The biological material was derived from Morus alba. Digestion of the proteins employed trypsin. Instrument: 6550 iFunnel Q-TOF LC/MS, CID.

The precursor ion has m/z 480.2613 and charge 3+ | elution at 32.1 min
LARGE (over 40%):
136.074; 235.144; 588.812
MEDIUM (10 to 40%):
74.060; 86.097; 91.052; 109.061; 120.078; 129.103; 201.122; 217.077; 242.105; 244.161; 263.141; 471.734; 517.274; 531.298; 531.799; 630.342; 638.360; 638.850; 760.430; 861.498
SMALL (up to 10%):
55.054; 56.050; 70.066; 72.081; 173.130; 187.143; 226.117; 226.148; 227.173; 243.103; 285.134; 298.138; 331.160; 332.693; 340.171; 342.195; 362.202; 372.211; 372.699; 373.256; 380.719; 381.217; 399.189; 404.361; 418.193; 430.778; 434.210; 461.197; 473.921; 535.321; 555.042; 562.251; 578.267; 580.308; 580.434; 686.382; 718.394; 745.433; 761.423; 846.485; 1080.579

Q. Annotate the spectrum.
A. 74.060 y1^2+, 244.161 y2, 535.321 y4, 760.430 y6, 380.719 y6^2+, 861.498 y7, 531.298 y9^2+, 588.812 y10^2+, 638.360 y11^2+, 263.141 b2, 129.103 y1-18, 372.211 y6-17^2+, 580.308 y10-17^2+, 461.197 b4-18, 235.144 a2, 201.122 TV internal, 226.117 PQ internal, 517.274 PQYK internal, 70.066 imm P, 72.081 imm V, 136.074 imm Y

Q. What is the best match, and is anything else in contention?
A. {"YVDTVTPQYKPK": 0.99}

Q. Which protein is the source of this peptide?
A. ATP synthase subunit d, mitochondrial (L484_014126, W9SNX9, Morus notabilis), residues 91 to 102.